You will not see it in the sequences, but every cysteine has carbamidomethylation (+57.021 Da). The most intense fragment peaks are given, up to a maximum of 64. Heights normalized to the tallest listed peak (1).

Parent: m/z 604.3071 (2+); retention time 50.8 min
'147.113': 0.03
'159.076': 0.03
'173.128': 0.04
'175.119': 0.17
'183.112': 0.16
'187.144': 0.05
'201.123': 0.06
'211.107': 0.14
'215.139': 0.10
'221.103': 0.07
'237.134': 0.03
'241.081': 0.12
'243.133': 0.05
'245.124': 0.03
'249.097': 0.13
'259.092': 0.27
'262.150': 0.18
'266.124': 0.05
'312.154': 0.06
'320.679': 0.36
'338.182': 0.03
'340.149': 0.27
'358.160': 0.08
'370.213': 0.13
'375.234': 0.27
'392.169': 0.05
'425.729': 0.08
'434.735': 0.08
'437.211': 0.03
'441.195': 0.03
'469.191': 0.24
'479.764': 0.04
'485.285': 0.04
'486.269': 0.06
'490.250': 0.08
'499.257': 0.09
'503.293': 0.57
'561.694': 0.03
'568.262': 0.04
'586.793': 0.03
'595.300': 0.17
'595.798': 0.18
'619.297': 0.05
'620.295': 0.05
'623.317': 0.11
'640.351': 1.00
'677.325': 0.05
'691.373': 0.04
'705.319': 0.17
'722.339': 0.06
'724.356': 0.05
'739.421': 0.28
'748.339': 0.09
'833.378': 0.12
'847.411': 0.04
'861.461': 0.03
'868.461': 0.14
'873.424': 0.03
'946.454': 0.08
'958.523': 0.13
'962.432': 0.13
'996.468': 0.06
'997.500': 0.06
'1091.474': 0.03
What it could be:
1) (-17.03)-QVEEVHQLSR [high, 99%]
Monoisotopic mass: 1206.5993 Da | Precursor mass error: +0.3 ppm | Backbone bonds with an ion: 8 of 9 | Protein's organism: Homo sapiens | Observed mass: 1206.600 Da | Order not shown by the fragments: Q1-V2
Assigned peaks:
| m/z | ion |
|---|---|
| 640.351 | y5 |
| 503.293 | y4 |
| 320.679 | y5^2 |
| 739.421 | y6 |
| 259.092 | internal EE |
| 340.149 | b3 |
| 375.234 | y3 |
| 469.191 | b4 |
| 595.798 | precursor-NH3^2 |
| 262.150 | y2 |
| 175.119 | y1 |
| 705.319 | b6 |
| 595.300 | precursor-H2O^2 |
| 183.112 | a2 |
| 868.461 | y7 |
| 211.107 | b2 |
| 370.213 | y6^2 |
| 833.378 | b7 |
| 241.081 | internal EE-H2O |
| 499.257 | y8^2 |
| 946.454 | b8 |
| 358.160 | internal VEE |
| 425.729 | y7-H2O^2 |
| 434.735 | y7^2 |
| 490.250 | y8-H2O^2 |
| 997.500 | y8 |
| 312.154 | a3 |
| 201.123 | internal LS |
| 486.269 | y4-NH3 |
| 266.124 | internal HQ |
| 677.325 | a6 |
| 485.285 | y4-H2O |
| 173.128 | internal LS-CO |
| 568.262 | b5 |
| 441.195 | a4 |
| 237.134 | internal VH |
| 245.124 | y2-NH3 |

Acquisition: The sample comes from Homo sapiens. Conditions of this sample: strain: NB4; material: cells; medium: RPMI-1640; method: label-free nanoLC-MS/MS, Q Exactive, Top10 HCD. The fragments were produced by HCD.